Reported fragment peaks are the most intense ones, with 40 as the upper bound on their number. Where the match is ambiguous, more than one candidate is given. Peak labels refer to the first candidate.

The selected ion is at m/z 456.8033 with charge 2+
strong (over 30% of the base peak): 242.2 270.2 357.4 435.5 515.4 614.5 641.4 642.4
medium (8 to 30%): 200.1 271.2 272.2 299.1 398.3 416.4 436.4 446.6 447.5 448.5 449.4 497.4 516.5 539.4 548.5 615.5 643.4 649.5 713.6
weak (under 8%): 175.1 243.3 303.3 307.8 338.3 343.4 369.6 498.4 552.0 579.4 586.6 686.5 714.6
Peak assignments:
m/z 175.1: y1+ +R
m/z 303.3: y2+ +K
m/z 416.4: y3+ +I
m/z 515.4: y4+ +V
m/z 614.5: y5+ +V
m/z 307.8: y5++
m/z 713.6: y6+ +V
m/z 357.4: y6++
m/z 200.1: b2+ +[Carbamyl]-GV
m/z 299.1: b3+ +V
m/z 398.3: b4+ +V
m/z 497.4: b5+ +V
m/z 516.5: y4+ 13C
m/z 615.5: y5+ 13C
m/z 714.6: y6+ 13C
Hits: {"[Carbamyl]-GVVVVIKR": "75%", "none of these": "25%"}
Precursor neutral mass: 911.592 Da

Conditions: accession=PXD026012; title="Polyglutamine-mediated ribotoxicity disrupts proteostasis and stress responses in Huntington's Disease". The study's record names Homo sapiens and Mus musculus. Polysome or detergent-resistant aggregate proteins precipitated with methanol-chloroform, reduced, alkylated and trypsin digested in urea. Peptides were separated by nanoLC on a C18 EASY-Spray column and analysed by data-dependent MS/MS on a Q Exactive Plus or Orbitrap Elite. Conditions of this sample: method: CID, ion trap MS/MS peak list (MaxQuant). Digested with trypsin. Fragments were measured at unit resolution, so match them within 0.5 m/z.